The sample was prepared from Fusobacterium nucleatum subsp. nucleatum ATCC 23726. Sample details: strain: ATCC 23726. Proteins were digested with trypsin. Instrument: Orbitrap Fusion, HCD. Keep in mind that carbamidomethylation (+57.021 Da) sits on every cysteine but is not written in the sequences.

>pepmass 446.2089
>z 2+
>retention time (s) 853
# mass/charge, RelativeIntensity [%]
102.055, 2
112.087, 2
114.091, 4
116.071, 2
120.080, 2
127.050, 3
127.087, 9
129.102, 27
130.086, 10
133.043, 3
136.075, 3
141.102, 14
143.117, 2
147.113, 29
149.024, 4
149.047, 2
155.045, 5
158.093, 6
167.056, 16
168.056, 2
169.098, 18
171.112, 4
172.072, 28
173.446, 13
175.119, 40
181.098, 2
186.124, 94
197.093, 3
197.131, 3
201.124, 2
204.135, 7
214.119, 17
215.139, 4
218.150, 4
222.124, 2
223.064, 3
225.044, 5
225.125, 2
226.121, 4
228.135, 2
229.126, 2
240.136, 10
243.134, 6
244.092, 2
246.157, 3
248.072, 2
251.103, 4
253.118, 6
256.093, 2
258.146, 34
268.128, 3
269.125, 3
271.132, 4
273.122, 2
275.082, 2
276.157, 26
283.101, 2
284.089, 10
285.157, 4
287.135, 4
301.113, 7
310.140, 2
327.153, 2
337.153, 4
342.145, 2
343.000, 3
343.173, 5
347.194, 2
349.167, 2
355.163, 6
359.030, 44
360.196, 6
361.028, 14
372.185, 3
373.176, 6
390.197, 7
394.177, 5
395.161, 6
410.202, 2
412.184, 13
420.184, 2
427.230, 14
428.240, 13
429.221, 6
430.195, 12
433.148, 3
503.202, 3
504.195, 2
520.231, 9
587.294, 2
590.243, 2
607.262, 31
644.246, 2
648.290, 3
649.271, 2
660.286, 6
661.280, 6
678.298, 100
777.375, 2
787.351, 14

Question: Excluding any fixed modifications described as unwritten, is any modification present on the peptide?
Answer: No, none.

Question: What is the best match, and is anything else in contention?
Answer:
  NVASCNAR (confidence 0.99)

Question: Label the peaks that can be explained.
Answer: 112.087 [imm(R-NH3)], 133.043 [imm(C(cam))], 158.093 [y1-NH3], 175.119 [y1], 186.124 [a2], 197.093 [b2-NH3], 214.119 [b2], 229.126 [y2-NH3], 240.136 [VAS-H2O internal], 246.157 [y2], 258.146 [VAS internal], 268.128 [b3-NH3], 285.157 [b3], 343.173 [y3-NH3], 355.163 [b4-NH3], 360.196 [y3], 372.185 [b4], 433.148 [ASCN internal], 503.202 [y4-NH3], 520.231 [y4], 590.243 [y5-NH3], 607.262 [y5], 660.286 [y6-H2O], 661.280 [y6-NH3], 678.298 [y6], 777.375 [y7]